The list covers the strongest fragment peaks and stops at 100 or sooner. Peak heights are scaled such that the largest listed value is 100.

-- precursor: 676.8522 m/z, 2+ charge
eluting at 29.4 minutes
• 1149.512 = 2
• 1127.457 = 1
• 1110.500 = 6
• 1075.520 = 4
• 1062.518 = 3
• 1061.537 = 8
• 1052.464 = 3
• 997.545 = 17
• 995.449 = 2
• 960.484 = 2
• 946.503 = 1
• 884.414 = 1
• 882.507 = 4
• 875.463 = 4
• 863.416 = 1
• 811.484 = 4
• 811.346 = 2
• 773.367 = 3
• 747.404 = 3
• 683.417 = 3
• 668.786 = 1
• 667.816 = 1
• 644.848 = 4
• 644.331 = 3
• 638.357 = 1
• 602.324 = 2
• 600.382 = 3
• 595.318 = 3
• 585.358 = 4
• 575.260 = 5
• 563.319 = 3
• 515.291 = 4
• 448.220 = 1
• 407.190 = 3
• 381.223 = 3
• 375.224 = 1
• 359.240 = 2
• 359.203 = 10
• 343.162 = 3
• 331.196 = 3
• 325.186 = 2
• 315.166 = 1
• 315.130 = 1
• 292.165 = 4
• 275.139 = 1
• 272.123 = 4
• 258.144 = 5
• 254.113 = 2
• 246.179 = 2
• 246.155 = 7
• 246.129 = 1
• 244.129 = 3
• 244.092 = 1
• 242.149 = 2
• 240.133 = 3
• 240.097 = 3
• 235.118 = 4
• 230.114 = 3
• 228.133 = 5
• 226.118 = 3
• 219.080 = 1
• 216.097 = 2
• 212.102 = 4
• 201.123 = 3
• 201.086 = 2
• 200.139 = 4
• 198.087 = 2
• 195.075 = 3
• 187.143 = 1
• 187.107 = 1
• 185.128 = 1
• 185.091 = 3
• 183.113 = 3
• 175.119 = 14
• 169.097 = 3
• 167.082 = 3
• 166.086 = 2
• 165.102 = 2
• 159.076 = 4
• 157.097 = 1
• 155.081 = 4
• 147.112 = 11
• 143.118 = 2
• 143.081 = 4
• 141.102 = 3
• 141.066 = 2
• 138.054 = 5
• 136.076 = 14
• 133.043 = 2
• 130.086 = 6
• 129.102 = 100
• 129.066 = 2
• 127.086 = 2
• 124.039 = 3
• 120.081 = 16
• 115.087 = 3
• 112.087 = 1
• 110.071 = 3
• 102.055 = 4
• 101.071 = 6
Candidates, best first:
- YKDAQM[Oxidation]QLLAR (confidence 90%)
PTMs: oxidation on M6
Error: -1.5 ppm
Cleavages seen: 9 of 10
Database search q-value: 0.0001
Protein: Fructose-bisphosphate aldolase (PANT1444_LOCUS15377, A0A7S0EZV7)
Residues: 325-335
Precursor neutral mass: 1351.690 Da
Explained peaks: 175.119 -> y1+; 246.155 -> y2+; 359.240 -> y3+; 600.382 -> y5+; 747.404 -> y6+; 875.463 -> y7+; 946.503 -> y8+; 1061.537 -> y9+; 595.318 -> y10++; 292.165 -> b2+; 407.190 -> b3+; 683.417 -> y6-CH4SO+; 882.507 -> y8-CH4SO+; 997.545 -> y9-CH4SO+; 563.319 -> y10-CH4SO++; 275.139 -> b2-NH3+; 644.848 -> p-CH4SO++; 101.071 -> imm Q; 112.087 -> imm R-NH3; 136.076 -> imm Y

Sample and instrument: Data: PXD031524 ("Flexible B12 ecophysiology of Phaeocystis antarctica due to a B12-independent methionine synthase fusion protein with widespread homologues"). The sample comes from Phaeocystis antarctica. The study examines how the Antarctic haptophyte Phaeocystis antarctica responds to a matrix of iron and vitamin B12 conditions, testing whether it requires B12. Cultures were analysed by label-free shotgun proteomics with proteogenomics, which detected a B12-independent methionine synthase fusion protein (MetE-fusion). Cleaved with trypsin. Mass spectrometer used: Q Exactive.